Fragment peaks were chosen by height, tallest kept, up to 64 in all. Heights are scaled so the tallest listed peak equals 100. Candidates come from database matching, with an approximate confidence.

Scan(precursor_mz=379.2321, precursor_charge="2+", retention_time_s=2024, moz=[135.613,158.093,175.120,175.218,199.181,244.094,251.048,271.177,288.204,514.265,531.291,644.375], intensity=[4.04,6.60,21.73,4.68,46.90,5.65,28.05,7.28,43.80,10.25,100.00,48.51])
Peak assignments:
158.093 → y1-NH3
175.120 → y1
199.181 → a2
244.094 → GAD internal
271.177 → y2-NH3
288.204 → y2
514.265 → y5-NH3
531.291 → y5
644.375 → y6
Top candidate: ILGADLR
Est. probability: 50%
Runners-up: IIGADLR [50%]
The I/L forms fit the peaks equally well.
Neutral mass: 756.450 Da

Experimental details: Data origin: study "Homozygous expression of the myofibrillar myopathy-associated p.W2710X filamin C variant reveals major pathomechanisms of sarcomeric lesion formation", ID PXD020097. The sample was sourced from Mus musculus. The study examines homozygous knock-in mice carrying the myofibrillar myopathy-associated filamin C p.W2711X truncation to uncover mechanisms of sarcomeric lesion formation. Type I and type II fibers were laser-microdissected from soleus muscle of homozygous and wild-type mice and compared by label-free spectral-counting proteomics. The sample: material: soleus muscle fiber sarcoplasm, laser-microdissected; extract: tryptic digest. enzyme=trypsin. Recorded on Q Exactive.